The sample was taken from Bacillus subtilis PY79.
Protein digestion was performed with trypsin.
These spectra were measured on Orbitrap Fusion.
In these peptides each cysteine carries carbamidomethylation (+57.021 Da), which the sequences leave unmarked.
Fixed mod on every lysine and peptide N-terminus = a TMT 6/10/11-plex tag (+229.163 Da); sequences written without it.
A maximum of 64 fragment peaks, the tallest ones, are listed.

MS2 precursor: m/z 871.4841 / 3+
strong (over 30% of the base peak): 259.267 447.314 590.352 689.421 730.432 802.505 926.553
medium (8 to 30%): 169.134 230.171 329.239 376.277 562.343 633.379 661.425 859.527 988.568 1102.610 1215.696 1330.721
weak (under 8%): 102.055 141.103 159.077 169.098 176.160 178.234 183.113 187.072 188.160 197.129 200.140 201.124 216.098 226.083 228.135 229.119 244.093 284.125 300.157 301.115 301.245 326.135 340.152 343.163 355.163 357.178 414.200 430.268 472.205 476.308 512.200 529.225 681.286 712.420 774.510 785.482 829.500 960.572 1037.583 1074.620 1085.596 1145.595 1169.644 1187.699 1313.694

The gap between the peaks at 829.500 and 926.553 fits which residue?
Spacing 97.053 -> proline (P), residue mass 97.053.

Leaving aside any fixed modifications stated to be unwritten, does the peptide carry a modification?
No modification to report.

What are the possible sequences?
- VFNVLGENIDLNEPVPADAK | firm, 99%

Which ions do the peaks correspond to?
376.277 is y1+, 447.314 is y2+, 562.343 is y3+, 633.379 is y4+, 730.432 is y5+, 829.500 is y6+, 926.553 is y7+, 1169.644 is y9+, 329.239 is b1+, 476.308 is b2+, 590.352 is b3+, 689.421 is b4+, 802.505 is b5+, 859.527 is b6+, 988.568 is b7+, 1102.610 is b8+, 1215.696 is b9+, 1330.721 is b10+, 712.420 is y5-H2O+, 1037.583 is y8-H2O+, 785.482 is b5-NH3+, 1085.596 is b8-NH3+, 1313.694 is b10-NH3+, 301.245 is a1+, 661.425 is a4+, 774.510 is a5+, 960.572 is a7+, 1074.620 is a8+, 1187.699 is a9+, 141.103 is internal-PA-CO, 159.077 is internal-GE-CO, 169.098 is internal-PA, 169.134 is internal-PV-CO, 187.072 is internal-GE, 197.129 is internal-PV, 200.140 is internal-NI-CO, 201.124 is internal-ID-CO, 216.098 is internal-EN-CO, 226.083 is internal-EN-H2O, 228.135 is internal-NI, 229.119 is internal-ID, 244.093 is internal-EN, 284.125 is internal-PAD, 300.157 is internal-LGE, 301.115 is internal-GEN, 343.163 is internal-NID, 355.163 is internal-PADA, 357.178 is internal-ENI, 414.200 is internal-LGEN, 472.205 is internal-ENID, 102.055 is E immonium, 230.171 is cleaved tag